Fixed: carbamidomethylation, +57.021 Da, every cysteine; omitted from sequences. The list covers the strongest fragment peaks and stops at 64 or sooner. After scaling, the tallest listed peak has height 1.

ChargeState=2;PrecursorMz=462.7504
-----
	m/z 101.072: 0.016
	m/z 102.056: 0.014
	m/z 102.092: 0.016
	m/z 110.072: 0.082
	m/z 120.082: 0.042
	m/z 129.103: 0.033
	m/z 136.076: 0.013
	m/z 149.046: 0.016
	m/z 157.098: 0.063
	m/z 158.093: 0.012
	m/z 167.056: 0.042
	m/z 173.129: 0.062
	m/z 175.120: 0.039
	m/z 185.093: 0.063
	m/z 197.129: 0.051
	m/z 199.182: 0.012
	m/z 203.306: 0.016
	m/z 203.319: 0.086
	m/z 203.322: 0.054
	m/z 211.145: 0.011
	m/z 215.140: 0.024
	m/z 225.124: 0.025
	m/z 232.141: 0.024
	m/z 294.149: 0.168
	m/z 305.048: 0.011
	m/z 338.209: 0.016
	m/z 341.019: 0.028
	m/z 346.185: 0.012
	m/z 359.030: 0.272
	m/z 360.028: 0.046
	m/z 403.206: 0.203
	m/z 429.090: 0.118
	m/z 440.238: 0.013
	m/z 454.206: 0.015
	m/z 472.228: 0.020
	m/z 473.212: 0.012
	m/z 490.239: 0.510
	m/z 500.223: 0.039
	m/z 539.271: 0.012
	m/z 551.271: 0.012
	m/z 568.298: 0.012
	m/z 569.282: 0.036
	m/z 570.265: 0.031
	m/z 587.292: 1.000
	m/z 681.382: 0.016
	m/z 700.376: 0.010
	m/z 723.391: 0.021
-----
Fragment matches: 175.120 is y1 +R; 232.141 is y2 +G; 346.185 is y3 +N; 403.206 is y4 +G; 490.239 is y5 +S; 587.292 is y6 +P; 294.149 is y6++; 700.376 is y7 +L; 225.124 is b2 +[Gln->pyro-Glu]-QL; 338.209 is b3 +L; 158.093 is y1-NH3; 472.228 is y5-H2O; 473.212 is y5-NH3; 569.282 is y6-H2O; 570.265 is y6-NH3; 197.129 is a2; 157.098 is internal PS-CO; 185.093 is internal PS; 211.145 is internal LP; 101.072 is immonium Q
Peptide call: [Gln->pyro-Glu]-QLLPSGNGR (confident)
Modifications: cyclisation to pyroglutamate on the N-terminus; Elemental formula: C39H65N13O13; Error: +4.1 ppm; Matched intensity: 67%; Protein match: Activity-dependent neuroprotector homeobox protein (ADNP, Q9H2P0); Location: 368-376; Organism: Homo sapiens; Order not fixed by the main ion series: Q1-L2

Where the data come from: Species sampled: Homo sapiens. Conditions of this sample: strain: U2OS; material: cells; method: Q Exactive HF; fraction: F2. The protease here was trypsin. Fragment ions were generated by HCD.